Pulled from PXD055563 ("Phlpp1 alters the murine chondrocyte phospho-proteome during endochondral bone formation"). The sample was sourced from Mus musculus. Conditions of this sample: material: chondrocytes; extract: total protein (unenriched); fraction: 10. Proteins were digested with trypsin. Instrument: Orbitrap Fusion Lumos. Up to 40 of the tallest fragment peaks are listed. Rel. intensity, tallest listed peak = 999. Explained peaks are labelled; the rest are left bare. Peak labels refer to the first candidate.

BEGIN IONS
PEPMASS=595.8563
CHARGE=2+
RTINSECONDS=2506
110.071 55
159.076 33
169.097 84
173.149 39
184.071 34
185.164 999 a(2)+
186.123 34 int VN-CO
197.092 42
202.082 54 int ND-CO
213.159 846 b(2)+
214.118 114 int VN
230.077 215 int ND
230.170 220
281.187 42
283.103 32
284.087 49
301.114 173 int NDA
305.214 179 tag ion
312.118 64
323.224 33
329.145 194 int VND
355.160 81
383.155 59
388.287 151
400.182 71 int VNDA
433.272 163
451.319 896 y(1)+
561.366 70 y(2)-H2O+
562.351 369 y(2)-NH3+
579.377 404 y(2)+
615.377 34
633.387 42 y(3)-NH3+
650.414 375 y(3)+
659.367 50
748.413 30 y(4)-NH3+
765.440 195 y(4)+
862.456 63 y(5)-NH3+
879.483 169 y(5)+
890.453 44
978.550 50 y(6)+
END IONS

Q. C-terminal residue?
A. Lysine, written K.

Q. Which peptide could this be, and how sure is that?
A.
1. VLVNDAQK(tmtpro), high